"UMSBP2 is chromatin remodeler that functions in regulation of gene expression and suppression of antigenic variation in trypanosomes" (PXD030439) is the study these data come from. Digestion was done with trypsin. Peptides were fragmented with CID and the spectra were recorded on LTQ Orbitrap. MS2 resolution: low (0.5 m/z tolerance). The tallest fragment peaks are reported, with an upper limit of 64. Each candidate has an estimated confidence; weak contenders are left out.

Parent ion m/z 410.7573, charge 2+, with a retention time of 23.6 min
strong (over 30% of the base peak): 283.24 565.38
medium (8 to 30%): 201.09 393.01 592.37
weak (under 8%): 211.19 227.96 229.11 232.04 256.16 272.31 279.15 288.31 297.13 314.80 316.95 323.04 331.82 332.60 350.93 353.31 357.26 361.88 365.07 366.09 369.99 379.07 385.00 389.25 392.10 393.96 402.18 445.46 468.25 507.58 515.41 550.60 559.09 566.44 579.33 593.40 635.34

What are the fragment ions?
  468.25 y4
  565.38 y5
  283.24 y5^2
  256.16 b3
  566.44 y5 isotope

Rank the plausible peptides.
* VGVPPVPR - 95%

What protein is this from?
Uncharacterized protein (Tb10.6k15.1900, Q38AA8), residues 210 to 217.

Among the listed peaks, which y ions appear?
y4 and y5.

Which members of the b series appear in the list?
b3.